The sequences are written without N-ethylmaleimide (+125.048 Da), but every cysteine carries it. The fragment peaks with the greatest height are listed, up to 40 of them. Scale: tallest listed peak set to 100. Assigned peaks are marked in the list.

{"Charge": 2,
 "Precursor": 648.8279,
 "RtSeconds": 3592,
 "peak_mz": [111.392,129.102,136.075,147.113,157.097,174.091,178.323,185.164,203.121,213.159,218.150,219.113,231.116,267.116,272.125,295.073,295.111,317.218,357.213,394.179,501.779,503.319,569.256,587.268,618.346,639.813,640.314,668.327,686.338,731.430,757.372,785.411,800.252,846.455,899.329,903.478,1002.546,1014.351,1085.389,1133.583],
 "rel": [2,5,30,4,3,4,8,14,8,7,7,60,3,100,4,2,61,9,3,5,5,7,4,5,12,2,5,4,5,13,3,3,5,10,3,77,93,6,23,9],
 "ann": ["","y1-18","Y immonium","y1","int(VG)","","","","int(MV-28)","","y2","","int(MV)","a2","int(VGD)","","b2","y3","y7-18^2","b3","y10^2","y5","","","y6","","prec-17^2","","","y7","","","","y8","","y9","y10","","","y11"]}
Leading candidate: YMVGDIDSVVAK
Estimated probability: 99%
Modified residues: none | Theoretical neutral mass: 1295.6431 Da | Matched intensity: 74% | Cleavages seen: 10 of 11 | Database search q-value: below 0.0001 | Measured neutral mass: 1295.641 Da | Peptide ends: one end was not made by the enzyme

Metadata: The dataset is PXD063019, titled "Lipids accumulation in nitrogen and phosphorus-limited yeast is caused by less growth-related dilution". Species listed for the study: Yarrowia lipolytica and Rhodotorula toruloides. Recorded for this sample: strain: IFO0880; material: cells; method: label-free data-dependent acquisition, Orbitrap Fusion Lumos. The enzyme used for digestion was trypsin. Fragmentation was carried out by HCD.